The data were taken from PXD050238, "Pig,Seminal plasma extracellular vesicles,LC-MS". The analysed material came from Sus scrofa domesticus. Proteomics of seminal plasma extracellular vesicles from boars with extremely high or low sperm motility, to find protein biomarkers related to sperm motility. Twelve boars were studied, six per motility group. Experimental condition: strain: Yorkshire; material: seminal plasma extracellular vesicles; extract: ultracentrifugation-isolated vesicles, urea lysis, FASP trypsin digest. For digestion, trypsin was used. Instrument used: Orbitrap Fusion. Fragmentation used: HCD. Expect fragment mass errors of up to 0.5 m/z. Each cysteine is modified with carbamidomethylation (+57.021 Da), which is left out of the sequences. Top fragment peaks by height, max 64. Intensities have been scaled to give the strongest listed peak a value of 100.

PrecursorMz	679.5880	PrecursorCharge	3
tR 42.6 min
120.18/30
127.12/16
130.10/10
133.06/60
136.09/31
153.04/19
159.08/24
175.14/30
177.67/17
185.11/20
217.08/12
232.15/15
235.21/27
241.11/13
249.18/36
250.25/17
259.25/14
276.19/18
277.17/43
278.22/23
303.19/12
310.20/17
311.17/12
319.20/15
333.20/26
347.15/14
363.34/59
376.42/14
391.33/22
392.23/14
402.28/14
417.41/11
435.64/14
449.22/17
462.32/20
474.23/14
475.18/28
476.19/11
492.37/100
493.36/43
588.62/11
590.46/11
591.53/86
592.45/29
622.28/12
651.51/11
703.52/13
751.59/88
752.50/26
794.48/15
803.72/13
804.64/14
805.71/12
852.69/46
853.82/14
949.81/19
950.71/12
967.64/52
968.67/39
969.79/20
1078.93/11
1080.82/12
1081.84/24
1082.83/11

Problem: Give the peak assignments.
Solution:
  175.14 y1 +R
  276.19 y2 +T
  363.34 y3 +S
  492.37 y4 +E
  591.53 y5 +V
  751.59 y6 +C
  376.42 y6^2
  852.69 y7 +T
  967.64 y8 +D
  333.20 b3 +GDC
  794.48 b6 +CWD
  259.25 y2-NH3
  120.18 Imm-F
  592.45 y5 isotope
  752.50 y6 isotope
  853.82 y7 isotope
  968.67 y8 isotope

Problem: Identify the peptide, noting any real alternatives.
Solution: GDCCWDFEDTCVESTR
Conf.: 99%

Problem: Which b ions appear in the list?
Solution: b3 and b6.

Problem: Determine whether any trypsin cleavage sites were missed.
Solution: No missed sites.